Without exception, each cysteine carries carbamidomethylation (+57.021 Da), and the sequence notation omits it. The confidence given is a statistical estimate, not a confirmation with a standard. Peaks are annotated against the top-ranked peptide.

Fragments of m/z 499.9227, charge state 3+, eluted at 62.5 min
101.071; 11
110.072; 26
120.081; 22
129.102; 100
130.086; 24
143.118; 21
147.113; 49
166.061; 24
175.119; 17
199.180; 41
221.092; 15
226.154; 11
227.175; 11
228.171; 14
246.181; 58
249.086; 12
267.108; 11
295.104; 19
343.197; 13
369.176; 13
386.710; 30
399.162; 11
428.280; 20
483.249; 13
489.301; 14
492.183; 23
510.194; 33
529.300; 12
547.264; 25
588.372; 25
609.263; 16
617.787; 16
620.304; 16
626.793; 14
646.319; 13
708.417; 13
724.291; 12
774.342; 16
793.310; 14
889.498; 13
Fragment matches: y1 = 147.11, y2 = 246.18, y4 = 489.30, y5 = 588.37, y8 = 889.50, b1 = 166.06, b2 = 295.10, b4 = 510.19, b5 = 609.26, b6 = 724.29, b11++ = 626.79, y1-H2O = 129.10, y1-NH3 = 130.09, y2-H2O = 228.17, y3-H2O = 343.20, b4-H2O = 492.18, b7-H2O = 793.31, b11-H2O++ = 617.79, a2 = 267.11, imm. Q = 101.07, imm. H = 110.07
Possible identities:
- [+27.9949]-HESQVDSVVKDVK, probability 70%
- HES[+27.9949]QVDSVVKDVK, probability 15%
Positional isomers that this scan does not fully resolve.
Source protein: Receptor expression-enhancing protein 5 (Reep5, Q60870)
Location: 144-156
Protein's organism: Mus musculus
Precursor neutral mass: 1496.746 Da

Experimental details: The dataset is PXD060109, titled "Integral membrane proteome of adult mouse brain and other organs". Source organism: Mus musculus. Digestion enzyme: trypsin.